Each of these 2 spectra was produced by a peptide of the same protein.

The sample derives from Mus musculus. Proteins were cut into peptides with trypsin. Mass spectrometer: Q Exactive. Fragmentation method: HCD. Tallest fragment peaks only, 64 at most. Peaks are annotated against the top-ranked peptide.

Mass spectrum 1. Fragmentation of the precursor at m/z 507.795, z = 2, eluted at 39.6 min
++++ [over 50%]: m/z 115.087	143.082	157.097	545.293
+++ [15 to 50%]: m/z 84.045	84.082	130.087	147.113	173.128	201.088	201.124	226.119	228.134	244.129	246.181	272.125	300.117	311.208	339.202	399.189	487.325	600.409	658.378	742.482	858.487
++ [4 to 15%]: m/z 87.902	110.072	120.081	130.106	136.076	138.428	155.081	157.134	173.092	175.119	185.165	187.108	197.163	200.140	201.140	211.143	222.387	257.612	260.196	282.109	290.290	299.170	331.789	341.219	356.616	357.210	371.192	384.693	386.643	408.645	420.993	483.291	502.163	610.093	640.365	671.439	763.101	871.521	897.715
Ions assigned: 147.11 = y1 +K | 246.18 = y2 +V | 545.29 = y5 +PSD | 658.38 = y6 +L | 858.49 = y8 +SL | 157.10 = b2 +GV | 244.13 = b3 +S | 357.21 = b4 +L | 130.09 = y1-NH3 | 640.37 = y6-H2O | 226.12 = b3-H2O | 339.20 = b4-H2O | 282.11 = PSD-H2O internal | 300.12 = PSD internal | 399.19 = PSDV internal | 84.08 = imm. K-NH3
Leading candidate: GVSLLPSDVK
Estimated confidence: firm, 99%
Likely co-fragmented peptide: AAEAAINILK/2 at m/z 507.30, with 143.08 = b2 | 260.20 = y2 | 272.13 = b3 | 487.33 = y4 | 600.41 = y5 | 742.48 = y7 | 871.52 = y8

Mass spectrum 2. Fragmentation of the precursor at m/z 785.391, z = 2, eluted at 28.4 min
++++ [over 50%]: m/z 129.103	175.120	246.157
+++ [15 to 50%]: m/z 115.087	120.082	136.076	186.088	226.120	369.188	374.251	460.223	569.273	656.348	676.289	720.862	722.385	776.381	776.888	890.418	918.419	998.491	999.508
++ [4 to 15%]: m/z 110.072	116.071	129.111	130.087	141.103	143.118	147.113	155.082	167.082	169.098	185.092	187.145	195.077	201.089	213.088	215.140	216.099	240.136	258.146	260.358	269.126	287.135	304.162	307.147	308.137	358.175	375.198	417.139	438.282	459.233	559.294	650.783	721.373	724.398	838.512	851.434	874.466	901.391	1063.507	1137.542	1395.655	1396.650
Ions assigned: 175.12 = y1 +R | 304.16 = y2 +E | 375.20 = y3 +A | 722.39 = y6 +SFL | 851.43 = y7 +E | 998.49 = y8 +F | 720.86 = y12++ | 1395.66 = b12 | 287.14 = y2-NH3 | 358.18 = y3-NH3 | 213.09 = b2-H2O | 776.38 = parent-H2O++ | 776.89 = parent-NH3++ | 120.08 = imm. F | 1396.65 = b12 M+1
Leading candidate: ETGQRFESFLAER
Estimated confidence: firm, 99%

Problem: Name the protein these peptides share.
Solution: Putative helicase MOV-10 (Mov10, P23249).

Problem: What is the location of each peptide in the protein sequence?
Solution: ETGQRFESFLAER (12-24), GVSLLPSDVK (481-490).

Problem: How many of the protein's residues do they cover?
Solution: A total of 23 of 1004 residues (2%).